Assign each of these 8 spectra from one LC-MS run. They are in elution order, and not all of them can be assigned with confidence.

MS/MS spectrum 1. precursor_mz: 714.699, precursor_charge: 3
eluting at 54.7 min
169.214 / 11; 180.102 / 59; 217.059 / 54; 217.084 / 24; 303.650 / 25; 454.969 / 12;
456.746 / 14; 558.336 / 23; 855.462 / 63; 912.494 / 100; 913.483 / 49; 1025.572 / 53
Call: LM(ox)EELEEAGVIGPAEGTKPR
Match confidence: 60%
Peak identities:
m/z 456.746: y9++
m/z 558.336: y5
m/z 855.462: y8
m/z 912.494: y9
m/z 1025.572: y10

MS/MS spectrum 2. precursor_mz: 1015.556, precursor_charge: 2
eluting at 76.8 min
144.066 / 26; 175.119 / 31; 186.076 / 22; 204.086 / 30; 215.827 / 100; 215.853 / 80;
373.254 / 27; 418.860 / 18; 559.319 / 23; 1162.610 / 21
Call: LREEINLQYQALGEVVR
Match confidence: 90%
Peak identities:
m/z 175.119: y1
m/z 373.254: y3
m/z 559.319: y5
m/z 1162.610: y10

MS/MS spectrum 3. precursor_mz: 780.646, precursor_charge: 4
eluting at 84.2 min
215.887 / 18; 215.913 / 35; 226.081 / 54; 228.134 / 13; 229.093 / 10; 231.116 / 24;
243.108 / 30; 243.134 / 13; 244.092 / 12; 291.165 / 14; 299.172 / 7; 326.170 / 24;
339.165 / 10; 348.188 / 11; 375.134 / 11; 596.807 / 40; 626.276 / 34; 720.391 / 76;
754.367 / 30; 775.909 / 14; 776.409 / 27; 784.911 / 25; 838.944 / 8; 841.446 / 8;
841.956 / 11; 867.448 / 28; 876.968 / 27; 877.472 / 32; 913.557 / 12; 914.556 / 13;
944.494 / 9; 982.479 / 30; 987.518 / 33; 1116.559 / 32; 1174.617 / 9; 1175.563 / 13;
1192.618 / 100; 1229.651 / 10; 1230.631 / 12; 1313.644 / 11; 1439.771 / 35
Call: NQTTGLLQTYNHTLENVPIDIKYDSNK
Match confidence: 90%
Peak identities:
m/z 226.081: b2-NH3
m/z 243.108: b2
m/z 326.170: int PID
m/z 348.188: y3
m/z 596.807: y10++
m/z 626.276: y5
m/z 754.367: y6
m/z 867.448: y7
m/z 982.479: y8
m/z 1174.617: y10-H2O
m/z 1192.618: y10

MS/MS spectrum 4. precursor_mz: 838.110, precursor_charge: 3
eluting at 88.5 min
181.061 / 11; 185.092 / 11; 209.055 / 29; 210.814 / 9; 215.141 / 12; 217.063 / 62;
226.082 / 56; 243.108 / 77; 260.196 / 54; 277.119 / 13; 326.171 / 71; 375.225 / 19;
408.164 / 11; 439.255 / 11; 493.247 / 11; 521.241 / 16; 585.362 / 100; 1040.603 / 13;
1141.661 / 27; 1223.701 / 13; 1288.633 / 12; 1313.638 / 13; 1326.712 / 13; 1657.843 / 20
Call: NQTTGLLQTYNHTLENVPIDIK
Match confidence: 90%
Peak identities:
m/z 215.141: int TL
m/z 226.082: b2-NH3
m/z 243.108: b2
m/z 260.196: y2
m/z 326.171: int PID
m/z 375.225: y3
m/z 439.255: int PIDI
m/z 585.362: y5
m/z 1040.603: y9
m/z 1141.661: y10

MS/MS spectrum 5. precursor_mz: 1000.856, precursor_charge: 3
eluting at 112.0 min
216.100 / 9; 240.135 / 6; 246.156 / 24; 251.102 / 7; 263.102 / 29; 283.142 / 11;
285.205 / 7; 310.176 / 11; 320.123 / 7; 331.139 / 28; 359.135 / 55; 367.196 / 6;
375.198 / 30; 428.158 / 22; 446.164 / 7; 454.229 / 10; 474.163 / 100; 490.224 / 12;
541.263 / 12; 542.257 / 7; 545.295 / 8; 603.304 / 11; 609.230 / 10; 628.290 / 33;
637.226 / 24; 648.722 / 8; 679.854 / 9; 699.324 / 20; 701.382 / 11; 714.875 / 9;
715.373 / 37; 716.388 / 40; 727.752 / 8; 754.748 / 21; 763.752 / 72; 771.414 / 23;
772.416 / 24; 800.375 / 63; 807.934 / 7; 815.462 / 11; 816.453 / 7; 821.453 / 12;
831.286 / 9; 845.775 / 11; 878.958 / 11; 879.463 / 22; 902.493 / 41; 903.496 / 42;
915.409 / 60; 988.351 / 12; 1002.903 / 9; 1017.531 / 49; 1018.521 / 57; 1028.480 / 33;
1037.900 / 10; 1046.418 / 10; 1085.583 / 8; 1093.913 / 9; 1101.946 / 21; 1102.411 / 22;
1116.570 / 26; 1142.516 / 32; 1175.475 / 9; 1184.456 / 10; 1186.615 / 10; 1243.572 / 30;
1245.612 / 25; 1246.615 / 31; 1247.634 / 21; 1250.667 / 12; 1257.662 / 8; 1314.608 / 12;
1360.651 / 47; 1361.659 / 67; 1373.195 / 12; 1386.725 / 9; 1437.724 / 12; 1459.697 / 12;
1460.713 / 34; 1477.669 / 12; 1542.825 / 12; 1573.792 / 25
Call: KENMVQRPLNFALVDEVDSVLIDEAR
Match confidence: 99%
Peak identities:
m/z 240.135: b2-H2O
m/z 246.156: y2
m/z 375.198: y3
m/z 490.224: y4
m/z 603.304: y5
m/z 714.875: b12++
m/z 716.388: y6
m/z 771.414: b13++
m/z 815.462: y7
m/z 902.493: y8
m/z 903.496: y8 isotope
m/z 1017.531: y9
m/z 1116.570: y10
m/z 1245.612: y11
m/z 1246.615: y11 isotope
m/z 1247.634: b22-NH3++
m/z 1360.651: y12
m/z 1361.659: y12 isotope

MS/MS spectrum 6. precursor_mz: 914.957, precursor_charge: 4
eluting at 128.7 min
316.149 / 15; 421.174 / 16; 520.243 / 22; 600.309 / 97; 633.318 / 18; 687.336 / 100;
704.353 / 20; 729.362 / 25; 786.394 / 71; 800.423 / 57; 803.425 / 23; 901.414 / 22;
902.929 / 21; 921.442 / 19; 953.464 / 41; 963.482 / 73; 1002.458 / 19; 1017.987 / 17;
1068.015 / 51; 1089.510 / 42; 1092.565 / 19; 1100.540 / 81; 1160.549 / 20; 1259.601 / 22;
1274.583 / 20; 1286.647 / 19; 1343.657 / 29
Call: VTDFGIAVAFAETSLTQTNSM(ox)LGSVHYLSPEQAR
Match confidence: 90%
Peak identities:
m/z 316.149: b3
m/z 520.243: b5
m/z 600.309: y5
m/z 633.318: b6
m/z 687.336: y6
m/z 704.353: b7
m/z 800.423: y7
m/z 803.425: b8
m/z 902.929: y16++
m/z 953.464: y17++
m/z 963.482: y8
m/z 1068.015: y19++
m/z 1092.565: b11
m/z 1100.540: y9
m/z 1274.583: y23-NH3++
m/z 1286.647: y11
m/z 1343.657: y12

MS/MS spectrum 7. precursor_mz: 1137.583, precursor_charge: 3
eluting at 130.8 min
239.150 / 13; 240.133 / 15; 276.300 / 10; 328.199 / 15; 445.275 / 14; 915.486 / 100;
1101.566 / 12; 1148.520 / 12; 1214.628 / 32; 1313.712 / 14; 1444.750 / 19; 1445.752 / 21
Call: QKAVDTLGEEAAAVFDAHLMVLADPEMIGQIK
Match confidence: 60%
Peak identities:
m/z 239.150: b2-H2O
m/z 240.133: b2-NH3
m/z 328.199: b3
m/z 445.275: y4
m/z 915.486: y8
m/z 1101.566: y10
m/z 1214.628: y11
m/z 1313.712: y12
m/z 1444.750: y13
m/z 1445.752: y13 isotope

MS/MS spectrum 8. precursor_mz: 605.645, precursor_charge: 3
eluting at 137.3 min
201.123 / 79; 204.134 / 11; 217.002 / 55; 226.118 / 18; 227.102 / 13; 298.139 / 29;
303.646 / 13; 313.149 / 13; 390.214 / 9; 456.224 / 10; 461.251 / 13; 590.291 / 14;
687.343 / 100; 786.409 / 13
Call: DIPQSLLMMVPEAWGK
Match confidence: 90%
Peak identities:
m/z 201.123: a2
m/z 204.134: y2
m/z 226.118: int PQ
m/z 227.102: int PE
m/z 298.139: int PEA
m/z 313.149: int PQS
m/z 390.214: y3
m/z 461.251: y4
m/z 590.291: y5
m/z 687.343: y6
m/z 786.409: y7

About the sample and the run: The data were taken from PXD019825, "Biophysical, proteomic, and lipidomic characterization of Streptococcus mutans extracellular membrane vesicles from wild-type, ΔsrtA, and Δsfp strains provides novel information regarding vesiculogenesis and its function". Sample source (organism): Streptococcus mutans serotype C. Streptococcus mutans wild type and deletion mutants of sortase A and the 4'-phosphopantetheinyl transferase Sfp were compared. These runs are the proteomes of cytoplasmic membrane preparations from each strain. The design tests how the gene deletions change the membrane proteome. The sample: material: cytoplasmic membrane; medium: Terleckyj defined medium; genotype: srtA deletion. For digestion, trypsin was used. Acquisition instrument: Q Exactive HF.